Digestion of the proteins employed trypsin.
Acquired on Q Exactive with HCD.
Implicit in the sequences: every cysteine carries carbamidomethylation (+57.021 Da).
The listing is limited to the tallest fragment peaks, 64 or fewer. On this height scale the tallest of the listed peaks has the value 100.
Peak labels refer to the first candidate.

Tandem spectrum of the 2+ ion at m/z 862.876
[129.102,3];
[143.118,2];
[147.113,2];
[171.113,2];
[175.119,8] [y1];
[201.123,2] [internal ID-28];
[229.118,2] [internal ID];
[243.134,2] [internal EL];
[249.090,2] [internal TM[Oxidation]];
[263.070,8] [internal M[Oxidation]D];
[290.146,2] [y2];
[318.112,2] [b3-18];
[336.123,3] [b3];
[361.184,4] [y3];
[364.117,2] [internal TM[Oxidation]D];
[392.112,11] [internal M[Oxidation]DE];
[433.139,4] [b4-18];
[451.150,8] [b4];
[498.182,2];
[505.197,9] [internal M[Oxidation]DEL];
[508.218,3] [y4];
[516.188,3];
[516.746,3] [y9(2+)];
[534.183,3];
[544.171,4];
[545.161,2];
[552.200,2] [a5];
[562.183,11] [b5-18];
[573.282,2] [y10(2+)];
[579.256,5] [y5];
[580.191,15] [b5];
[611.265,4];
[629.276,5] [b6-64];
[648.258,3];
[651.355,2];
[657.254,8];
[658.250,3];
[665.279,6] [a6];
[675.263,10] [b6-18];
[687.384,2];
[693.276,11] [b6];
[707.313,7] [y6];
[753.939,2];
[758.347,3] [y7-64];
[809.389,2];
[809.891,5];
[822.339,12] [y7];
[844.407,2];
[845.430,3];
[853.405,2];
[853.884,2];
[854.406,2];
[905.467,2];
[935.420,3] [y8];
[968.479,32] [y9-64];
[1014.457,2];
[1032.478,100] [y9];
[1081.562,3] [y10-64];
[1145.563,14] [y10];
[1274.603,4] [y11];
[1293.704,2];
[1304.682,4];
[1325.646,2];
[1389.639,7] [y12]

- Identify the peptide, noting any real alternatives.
  STM[Oxidation]DELPIDQAM[Oxidation]ADR
Probability: 0.99

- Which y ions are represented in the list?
  y1, y2, y3, y4, y5, y6, y7, y8, y9, y10, y11 and y12.

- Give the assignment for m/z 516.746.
  m/z 516.746, ion y9(2+), the last 9 residues (PIDQAMADR), charge 2+.